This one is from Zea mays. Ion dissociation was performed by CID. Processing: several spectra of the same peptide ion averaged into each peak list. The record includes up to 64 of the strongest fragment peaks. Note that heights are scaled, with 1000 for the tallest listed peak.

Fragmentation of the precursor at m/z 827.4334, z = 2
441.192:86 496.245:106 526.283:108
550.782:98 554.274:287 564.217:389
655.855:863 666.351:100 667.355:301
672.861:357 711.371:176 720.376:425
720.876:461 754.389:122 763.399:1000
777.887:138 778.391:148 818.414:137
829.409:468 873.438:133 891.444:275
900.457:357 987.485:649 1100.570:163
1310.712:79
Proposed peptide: VDEPLISHPGLASYR
Match confidence: near certain, 99%
Mods: none | Formula: C74H116N20O23 | Monoisotopic mass: 1652.8522 Da | Source protein: Anthocyanidin 3-O-glucosyltransferase (BZ1, P16165) | Organism: Zea mays
Peak identities:
b4 441.192
y4 496.245
a5 526.283
b5 554.274
y12++ 655.855
y6 666.351
b6 667.355
y13-H2O++ 711.371
y13++ 720.376
y13++ M+1 720.876
b7 754.389
y7 763.399
y14++ 777.887
y14++ M+1 778.391
prec-H2O++ 818.414
b8-H2O 873.438
b8 891.444
y8 900.457
y9 987.485
y10 1100.570
y12 1310.712